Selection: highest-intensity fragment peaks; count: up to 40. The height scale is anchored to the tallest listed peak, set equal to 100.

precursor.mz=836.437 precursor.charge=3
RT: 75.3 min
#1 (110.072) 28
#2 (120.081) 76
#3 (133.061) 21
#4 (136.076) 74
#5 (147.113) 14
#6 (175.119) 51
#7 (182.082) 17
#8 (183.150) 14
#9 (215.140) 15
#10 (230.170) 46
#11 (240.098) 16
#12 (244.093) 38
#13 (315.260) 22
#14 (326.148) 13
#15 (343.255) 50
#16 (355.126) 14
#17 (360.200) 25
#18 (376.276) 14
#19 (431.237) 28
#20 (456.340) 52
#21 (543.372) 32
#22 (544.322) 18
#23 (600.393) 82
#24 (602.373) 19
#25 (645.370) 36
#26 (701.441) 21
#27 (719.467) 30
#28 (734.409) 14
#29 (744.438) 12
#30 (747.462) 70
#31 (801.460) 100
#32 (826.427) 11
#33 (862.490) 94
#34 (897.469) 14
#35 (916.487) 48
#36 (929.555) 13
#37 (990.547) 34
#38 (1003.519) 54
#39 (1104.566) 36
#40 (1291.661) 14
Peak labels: 175.119 [y1 +R], 360.200 [y3 +GQ], 431.237 [y4 +A], 544.322 [y5 +L], 645.370 [y6 +T], 744.438 [y7 +V], 801.460 [y8 +G], 916.487 [y9 +N(+0.98)], 1003.519 [y10 +S], 1104.566 [y11 +T], 343.255 [b1 +(+229.16)-L], 456.340 [b2 +I], 543.372 [b3 +S], 600.393 [b4 +G], 747.462 [b5 +F], 862.490 [b6 +D], 990.547 [b7 +Q], 315.260 [a1], 719.467 [a5], 215.140 [internal LT], 244.093 [internal DQ], 120.081 [immonium F], 230.170 [tag ion]
Candidate sequences: {"(+229.16)-LISGFDQQDGLTSN(+0.98)GVTLAGQR": 0.99}
Mods: a TMT 6/10/11-plex tag on the N-terminus and deamidation on N14
Calculated mass: 2506.2866 Da
Matched intensity: 76%
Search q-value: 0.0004
Protein: Profilin (chic, P25843)
Observed mass: 2506.289 Da
Order not shown by the fragments: Q8-L11, G20-Q21

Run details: Species: Drosophila melanogaster. Sample conditions: extract: iPOND streptavidin pull-down of EdU-labelled nascent chromatin; multiplexed conditions: EdU pulse and thymidine chase replicates. Enzymatic digestion was performed using trypsin. Fragmentation was carried out by HCD.